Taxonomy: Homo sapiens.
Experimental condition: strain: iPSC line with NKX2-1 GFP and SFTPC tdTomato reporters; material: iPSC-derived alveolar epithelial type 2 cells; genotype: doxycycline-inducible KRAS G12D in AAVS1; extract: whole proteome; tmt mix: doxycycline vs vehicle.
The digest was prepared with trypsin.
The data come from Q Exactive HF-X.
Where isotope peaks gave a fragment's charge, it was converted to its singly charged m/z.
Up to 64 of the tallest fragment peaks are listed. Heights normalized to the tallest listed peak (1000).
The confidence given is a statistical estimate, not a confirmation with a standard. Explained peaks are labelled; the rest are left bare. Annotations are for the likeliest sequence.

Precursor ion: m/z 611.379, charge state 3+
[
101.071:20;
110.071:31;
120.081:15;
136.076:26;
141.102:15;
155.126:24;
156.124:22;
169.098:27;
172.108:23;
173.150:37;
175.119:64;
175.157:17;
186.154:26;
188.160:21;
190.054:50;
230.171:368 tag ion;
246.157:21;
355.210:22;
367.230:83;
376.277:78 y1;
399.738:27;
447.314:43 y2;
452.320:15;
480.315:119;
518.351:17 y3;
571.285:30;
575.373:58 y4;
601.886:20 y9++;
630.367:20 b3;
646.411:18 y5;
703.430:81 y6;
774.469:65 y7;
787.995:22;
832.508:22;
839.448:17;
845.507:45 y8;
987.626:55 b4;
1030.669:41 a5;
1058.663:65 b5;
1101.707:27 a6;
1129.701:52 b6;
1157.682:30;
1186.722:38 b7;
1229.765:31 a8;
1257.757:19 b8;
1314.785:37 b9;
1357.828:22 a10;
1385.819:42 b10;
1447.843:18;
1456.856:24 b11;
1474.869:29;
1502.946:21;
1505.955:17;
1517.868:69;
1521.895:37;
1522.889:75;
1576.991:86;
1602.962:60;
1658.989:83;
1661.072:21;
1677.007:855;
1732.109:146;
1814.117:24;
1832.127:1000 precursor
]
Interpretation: [+229.1629]-ATK[+100.0160]K[+229.1629]AAGAGAAK[+229.1629]
ID confidence: probable, 90%
PTMs: a TMT 6/10/11-plex tag on the N-terminus, succinylation on K3, a TMT 6/10/11-plex tag on K4 and a TMT 6/10/11-plex tag on K12; Formula: C72[13C]12H145N18[15N]3O23; Theoretical neutral mass: 1831.1136 Da; Explained intensity: 49%; Bonds covered: 9 of 11; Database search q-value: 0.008; Protein: Histone H1.5 (H1-5, P16401); Protein's organism: Homo sapiens